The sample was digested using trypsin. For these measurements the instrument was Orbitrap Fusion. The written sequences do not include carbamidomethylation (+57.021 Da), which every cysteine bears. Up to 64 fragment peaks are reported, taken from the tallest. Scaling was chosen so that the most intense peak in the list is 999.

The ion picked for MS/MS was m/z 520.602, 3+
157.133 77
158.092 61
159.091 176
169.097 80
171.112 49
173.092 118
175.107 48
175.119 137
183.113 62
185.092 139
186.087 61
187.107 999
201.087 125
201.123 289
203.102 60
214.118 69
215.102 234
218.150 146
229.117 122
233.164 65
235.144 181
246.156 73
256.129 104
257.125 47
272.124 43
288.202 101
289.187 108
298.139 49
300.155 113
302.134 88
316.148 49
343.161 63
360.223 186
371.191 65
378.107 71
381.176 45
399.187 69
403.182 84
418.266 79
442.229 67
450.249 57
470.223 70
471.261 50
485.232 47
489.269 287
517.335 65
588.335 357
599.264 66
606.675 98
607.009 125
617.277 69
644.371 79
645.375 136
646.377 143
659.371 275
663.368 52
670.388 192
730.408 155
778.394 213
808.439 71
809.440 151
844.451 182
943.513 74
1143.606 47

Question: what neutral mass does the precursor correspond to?
1558.784 Da. Working: subtract the proton mass 1.00728 from the m/z, then multiply by 3.

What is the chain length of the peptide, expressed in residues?
Residue count: 16.

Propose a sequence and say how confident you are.
DVTTAEVNAAVEAAAK
Confidence in the match: firm, 99%
Next best: nothing close

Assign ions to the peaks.
158.092 internal-NA-CO, 171.112 internal-AV, 173.092 internal-TA, 175.107 internal-TT-CO, 185.092 internal-TT-H2O, 186.087 internal-NA, 187.107 a2, 201.087 internal-AE, 201.123 y2-NH3, 203.102 internal-TT, 214.118 internal-VN, 215.102 b2, 218.150 y2, 229.117 internal-EV, 257.125 internal-NAA, 272.124 internal-EAA, 289.187 y3, 298.139 b3-H2O, 300.155 internal-AEV, 302.134 internal-TAE, 316.148 b3, 343.161 internal-EVN, 360.223 y4, 371.191 internal-AAVE, 399.187 b4-H2O, 403.182 internal-TTAE, 470.223 b5-H2O, 489.269 y5, 588.335 y6, 599.264 b6-H2O, 617.277 b6, 659.371 y7, 730.408 y8, 844.451 y9, 943.513 y10, 1143.606 y12

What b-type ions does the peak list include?
b2, b3 and b6.

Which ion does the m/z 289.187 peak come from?
That peak, m/z 289.187, is y3: the last 3 residues (AAK), charge 1+.

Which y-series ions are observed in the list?
y2, y3, y4, y5, y6, y7, y8, y9, y10 and y12.

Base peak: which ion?
Identity of m/z 187.107: a2 - the first 2 residues (DV), charge 1+, minus CO.